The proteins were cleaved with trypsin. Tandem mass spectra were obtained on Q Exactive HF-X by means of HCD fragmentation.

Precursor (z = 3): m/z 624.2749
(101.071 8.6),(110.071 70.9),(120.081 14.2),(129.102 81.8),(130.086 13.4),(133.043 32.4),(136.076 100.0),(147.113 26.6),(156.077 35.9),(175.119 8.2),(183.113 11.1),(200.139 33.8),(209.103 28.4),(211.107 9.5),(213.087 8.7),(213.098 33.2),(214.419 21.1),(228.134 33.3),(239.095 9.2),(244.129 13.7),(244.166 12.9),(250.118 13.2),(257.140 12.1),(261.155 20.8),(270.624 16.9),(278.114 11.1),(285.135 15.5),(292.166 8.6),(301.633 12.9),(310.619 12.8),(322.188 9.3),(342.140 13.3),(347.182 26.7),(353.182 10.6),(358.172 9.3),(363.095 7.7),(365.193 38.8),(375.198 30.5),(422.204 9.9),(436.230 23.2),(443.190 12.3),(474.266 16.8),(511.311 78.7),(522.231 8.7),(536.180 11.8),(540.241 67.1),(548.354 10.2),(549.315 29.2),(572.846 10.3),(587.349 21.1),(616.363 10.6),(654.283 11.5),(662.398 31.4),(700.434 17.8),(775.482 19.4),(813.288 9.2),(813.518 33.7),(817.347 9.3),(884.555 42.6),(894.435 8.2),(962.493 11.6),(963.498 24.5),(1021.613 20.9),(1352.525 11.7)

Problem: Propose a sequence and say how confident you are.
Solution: INYKPDYC(+57.02)YNPTEGH
Assignment confidence: secure

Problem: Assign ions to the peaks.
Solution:
y1: 156.08
y2: 213.10
y3: 342.14
y4: 443.19
y5: 540.24
y5^2+: 270.62
y6: 654.28
y7: 817.35
y11: 1352.53
b2: 228.13
b7: 894.44
y5-H2O: 522.23
b2-NH3: 211.11
a2: 200.14
int PDYC(+57.02): 536.18
int PDYC(+57.02)YN: 813.29
imm H: 110.07
imm C(cam): 133.04
imm Y: 136.08

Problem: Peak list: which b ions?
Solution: b2 and b7.

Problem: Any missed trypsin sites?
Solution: No site was missed.